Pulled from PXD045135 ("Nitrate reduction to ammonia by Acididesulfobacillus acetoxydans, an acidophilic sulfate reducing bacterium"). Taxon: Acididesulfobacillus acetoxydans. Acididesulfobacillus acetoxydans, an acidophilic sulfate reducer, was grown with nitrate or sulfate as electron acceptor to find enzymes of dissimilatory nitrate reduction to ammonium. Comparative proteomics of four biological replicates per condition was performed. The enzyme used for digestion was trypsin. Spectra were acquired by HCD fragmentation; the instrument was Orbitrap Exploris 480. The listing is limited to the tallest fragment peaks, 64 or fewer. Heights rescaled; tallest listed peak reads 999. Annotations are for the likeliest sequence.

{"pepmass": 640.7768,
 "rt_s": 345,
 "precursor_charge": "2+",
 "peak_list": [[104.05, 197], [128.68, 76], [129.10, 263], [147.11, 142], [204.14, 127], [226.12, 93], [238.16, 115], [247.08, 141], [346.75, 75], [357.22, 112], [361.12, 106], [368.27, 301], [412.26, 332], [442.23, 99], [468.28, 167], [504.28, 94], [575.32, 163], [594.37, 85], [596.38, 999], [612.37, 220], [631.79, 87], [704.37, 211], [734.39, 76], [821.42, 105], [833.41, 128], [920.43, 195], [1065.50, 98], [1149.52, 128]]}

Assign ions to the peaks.
ion	m/z
y1 +K	147.11
y2 +G	204.14
y5 +TAQ	504.28
y6 +A	575.32
y7 +E	704.37
y8 +E	833.41
y9 +S	920.43
y11 +DN	1149.52
b2 +MD	247.08
b3 +N	361.12
y1-H2O	129.10
M immonium	104.05

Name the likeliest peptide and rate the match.
MDNSEEATAQGK
Estimated probability: 0.99

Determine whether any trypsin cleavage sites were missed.
No missed sites.

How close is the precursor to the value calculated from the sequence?
Theoretical m/z = 640.7748, thus error = +3.1 ppm.

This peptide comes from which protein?
CAAX amino terminal protease protein (DEACI_1728, A0A8S0XZV8), residues 1 to 12.